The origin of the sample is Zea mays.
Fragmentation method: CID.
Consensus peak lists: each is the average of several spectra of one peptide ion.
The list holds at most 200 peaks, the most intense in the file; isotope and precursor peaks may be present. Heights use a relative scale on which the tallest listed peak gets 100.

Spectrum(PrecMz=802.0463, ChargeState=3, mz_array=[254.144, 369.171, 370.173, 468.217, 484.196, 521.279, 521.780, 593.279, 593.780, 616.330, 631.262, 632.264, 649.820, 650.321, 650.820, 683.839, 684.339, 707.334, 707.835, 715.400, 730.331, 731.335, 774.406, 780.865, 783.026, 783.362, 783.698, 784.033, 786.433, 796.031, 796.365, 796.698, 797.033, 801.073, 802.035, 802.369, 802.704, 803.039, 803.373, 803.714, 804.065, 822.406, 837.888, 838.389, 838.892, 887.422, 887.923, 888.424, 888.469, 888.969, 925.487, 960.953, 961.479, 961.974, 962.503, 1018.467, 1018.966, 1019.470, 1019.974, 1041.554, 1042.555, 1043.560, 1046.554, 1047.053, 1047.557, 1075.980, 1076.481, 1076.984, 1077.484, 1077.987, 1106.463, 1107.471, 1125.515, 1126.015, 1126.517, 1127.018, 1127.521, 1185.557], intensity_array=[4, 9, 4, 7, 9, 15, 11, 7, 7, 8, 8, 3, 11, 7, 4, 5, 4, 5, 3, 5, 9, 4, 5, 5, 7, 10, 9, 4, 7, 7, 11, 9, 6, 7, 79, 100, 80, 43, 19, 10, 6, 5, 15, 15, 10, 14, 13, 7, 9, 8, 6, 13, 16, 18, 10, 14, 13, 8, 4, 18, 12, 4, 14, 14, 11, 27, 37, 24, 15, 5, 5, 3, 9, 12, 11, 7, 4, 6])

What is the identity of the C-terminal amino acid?
K, lysine.

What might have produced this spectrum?
GPVDDFVNFDLPEHYIDHFK
Confidence: confident

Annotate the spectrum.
[(254.144, "b3"), (369.171, "b4"), (370.173, "b4+i"), (484.196, "b5"), (593.279, "y9^2"), (593.780, "y9^2+i"), (631.262, "b6"), (632.264, "b6+i"), (649.820, "y10^2"), (650.321, "y10^2+i"), (650.820, "y10^2+2i"), (707.334, "y11^2"), (707.835, "y11^2+i"), (730.331, "b7"), (731.335, "b7+i"), (780.865, "y12^2"), (783.026, "y19^3"), (783.362, "y19^3+i"), (783.698, "y19^3+2i"), (784.033, "y19^3+3i"), (796.031, "precursor-H2O^3"), (796.365, "precursor-H2O^3+i"), (796.698, "precursor-H2O^3+2i"), (797.033, "precursor-H2O^3+3i"), (802.035, "precursor^3"), (802.369, "precursor^3+i"), (802.704, "precursor^3+2i"), (803.039, "precursor^3+3i"), (822.406, "y6"), (837.888, "y13^2"), (838.389, "y13^2+i"), (838.892, "y13^2+2i"), (887.422, "y14^2"), (887.923, "y14^2+i"), (888.424, "y14^2+2i"), (960.953, "y15^2"), (1018.467, "y16^2"), (1018.966, "y16^2+i"), (1019.470, "y16^2+2i"), (1019.974, "y16^2+3i"), (1075.980, "y17^2"), (1076.481, "y17^2+i"), (1076.984, "y17^2+2i"), (1077.484, "y17^2+3i"), (1106.463, "b10"), (1107.471, "b10+i"), (1125.515, "y18^2"), (1126.015, "y18^2+i"), (1126.517, "y18^2+2i"), (1127.018, "y18^2+3i"), (1185.557, "y9")]